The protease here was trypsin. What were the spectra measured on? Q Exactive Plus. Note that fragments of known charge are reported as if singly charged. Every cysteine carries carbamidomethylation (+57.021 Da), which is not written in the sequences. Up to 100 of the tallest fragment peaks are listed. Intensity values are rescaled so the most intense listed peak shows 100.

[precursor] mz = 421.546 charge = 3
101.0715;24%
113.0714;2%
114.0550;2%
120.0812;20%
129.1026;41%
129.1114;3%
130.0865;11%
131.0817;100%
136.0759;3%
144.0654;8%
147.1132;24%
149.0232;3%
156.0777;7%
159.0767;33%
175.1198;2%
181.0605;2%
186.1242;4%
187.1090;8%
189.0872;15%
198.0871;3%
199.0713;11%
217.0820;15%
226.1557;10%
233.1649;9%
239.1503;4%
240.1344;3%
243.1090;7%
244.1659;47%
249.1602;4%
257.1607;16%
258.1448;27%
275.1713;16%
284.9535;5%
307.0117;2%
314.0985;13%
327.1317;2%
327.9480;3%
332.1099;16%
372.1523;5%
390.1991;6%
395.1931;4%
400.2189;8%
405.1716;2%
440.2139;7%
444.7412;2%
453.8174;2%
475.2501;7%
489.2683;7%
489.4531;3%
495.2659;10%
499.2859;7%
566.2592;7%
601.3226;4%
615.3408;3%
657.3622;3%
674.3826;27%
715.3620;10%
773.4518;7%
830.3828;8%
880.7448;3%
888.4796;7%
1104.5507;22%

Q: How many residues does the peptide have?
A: It has 12 residues.

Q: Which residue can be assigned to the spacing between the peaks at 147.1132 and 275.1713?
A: Gap of 128.0581 observed, consistent with residue mass 128.0586 for glutamine (Q).

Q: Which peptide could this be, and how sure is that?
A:
* SADTDVGKVDQK	confident, 99%

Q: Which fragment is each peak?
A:
immonium Q: 101.07
y1-H2O: 129.10
y1-NH3: 130.09
a2: 131.08
y1: 147.11
b2: 159.08
internal-GK: 186.12
internal-DT-CO: 189.09
internal-DT-H2O: 199.07
internal-DT: 217.08
y2-H2O: 257.16
y2-NH3: 258.14
y2: 275.17
internal-DTD-H2O: 314.10
internal-DTD: 332.11
y3: 390.20
internal-DVGK: 400.22
y8^2: 444.74
y4: 489.27
y9^2: 495.27
y6-NH3: 657.36
y6: 674.38
y7: 773.45
y8: 888.48
y10: 1104.55

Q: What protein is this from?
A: Beta-barrel assembly machine subunit BamA (SAMN05444388_101222, A0A1M5G2H4), residues 710 to 721.

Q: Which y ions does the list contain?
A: y1, y2, y3, y4, y6, y7, y8, y9 and y10.

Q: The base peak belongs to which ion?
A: m/z: 131.0817 | Ion: a2 | Description: the first 2 residues (SA), charge 1+, minus CO